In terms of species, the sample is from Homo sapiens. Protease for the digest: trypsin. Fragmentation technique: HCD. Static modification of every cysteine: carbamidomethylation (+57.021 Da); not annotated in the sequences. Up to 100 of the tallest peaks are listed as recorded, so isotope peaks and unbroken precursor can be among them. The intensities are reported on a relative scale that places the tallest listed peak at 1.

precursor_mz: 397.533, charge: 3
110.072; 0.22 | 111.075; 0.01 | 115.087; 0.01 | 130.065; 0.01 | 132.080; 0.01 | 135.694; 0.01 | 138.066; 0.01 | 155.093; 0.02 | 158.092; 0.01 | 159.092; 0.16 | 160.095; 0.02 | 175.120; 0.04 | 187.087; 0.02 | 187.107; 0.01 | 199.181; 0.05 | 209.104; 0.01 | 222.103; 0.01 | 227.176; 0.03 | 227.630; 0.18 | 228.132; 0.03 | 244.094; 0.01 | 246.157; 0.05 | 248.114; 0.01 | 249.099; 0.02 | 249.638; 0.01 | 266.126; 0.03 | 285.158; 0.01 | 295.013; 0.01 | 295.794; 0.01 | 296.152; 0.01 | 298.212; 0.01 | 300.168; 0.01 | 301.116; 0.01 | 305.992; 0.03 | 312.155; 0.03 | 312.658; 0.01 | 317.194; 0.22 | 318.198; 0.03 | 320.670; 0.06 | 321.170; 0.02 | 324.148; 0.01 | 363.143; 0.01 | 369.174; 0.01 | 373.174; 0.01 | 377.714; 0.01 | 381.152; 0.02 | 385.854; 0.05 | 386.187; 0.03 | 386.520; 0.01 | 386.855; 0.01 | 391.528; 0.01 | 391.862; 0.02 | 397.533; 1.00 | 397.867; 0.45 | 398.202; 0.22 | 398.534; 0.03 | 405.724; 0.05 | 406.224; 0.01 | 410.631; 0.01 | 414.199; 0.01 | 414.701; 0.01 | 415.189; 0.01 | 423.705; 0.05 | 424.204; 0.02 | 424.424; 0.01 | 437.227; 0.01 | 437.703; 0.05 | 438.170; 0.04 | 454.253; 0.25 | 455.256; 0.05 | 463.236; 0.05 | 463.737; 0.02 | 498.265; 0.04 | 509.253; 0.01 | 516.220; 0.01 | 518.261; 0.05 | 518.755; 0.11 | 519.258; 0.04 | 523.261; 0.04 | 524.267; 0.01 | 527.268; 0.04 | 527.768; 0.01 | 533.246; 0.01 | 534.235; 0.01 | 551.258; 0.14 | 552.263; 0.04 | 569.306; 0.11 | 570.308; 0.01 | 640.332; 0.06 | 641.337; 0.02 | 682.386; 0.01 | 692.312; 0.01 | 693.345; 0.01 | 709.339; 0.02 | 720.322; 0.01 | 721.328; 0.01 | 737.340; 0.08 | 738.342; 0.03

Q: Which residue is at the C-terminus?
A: Arginine, i.e. R.

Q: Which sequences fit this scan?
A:
* HQDGLWHAAR: 99%

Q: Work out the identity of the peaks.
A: 110.072 (Imm-H), 111.075 (Imm-H iso1), 158.092 (y1-NH3), 159.092 (Imm-W), 160.095 (Imm-W iso1), 175.120 (y1), 209.104 (int HA), 227.630 (y4²⁺), 228.132 (y4²⁺ iso1), 244.094 (int QD), 246.157 (y2), 248.114 (b2-H2O), 249.099 (b2-NH3), 266.126 (b2), 296.152 (int WH-CO), 300.168 (y3-NH3), 301.116 (int QDG), 312.155 (y5-NH3²⁺), 312.658 (y5-NH3²⁺ iso1), 317.194 (y3), 318.198 (y3 iso1), 320.670 (y5²⁺), 321.170 (y5²⁺ iso1), 324.148 (int WH), 363.143 (b3-H2O), 369.174 (b6²⁺), 381.152 (b3), 391.528 (precursor-H2O³⁺), 397.533 (precursor³⁺), 397.867 (precursor³⁺ iso1), 398.202 (precursor³⁺ iso2), 398.534 (precursor³⁺ iso3), 405.724 (y7²⁺), 406.224 (y7²⁺ iso1), 414.199 (int QDGL), 437.227 (y4-NH3), 437.703 (b7²⁺), 438.170 (b4), 454.253 (y4), 455.256 (y4 iso1), 463.236 (y8²⁺), 463.737 (y8²⁺ iso1), 518.261 (y9-H2O²⁺), 518.755 (y9-NH3²⁺), 519.258 (y9-NH3²⁺ iso1), 523.261 (a5), 524.267 (a5 iso1), 527.268 (y9²⁺), 527.768 (y9²⁺ iso1), 533.246 (b5-H2O), 534.235 (b5-NH3), 551.258 (b5), 552.263 (b5 iso1), 640.332 (y5), 641.337 (y5 iso1), 709.339 (a6), 737.340 (b6), 738.342 (b6 iso1)

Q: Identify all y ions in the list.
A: y1, y2, y3, y4, y5, y7, y8 and y9.

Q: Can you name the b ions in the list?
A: b2, b3, b4, b5, b6 and b7.

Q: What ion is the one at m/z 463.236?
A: The peak at m/z 463.236 is the ion y8²⁺, which here means the last 8 residues (DGLWHAAR), charge 2+.

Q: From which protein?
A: Zinc finger CCCH-type with G patch domain-containing protein (ZGPAT, Q8N5A5), residues 228 to 237.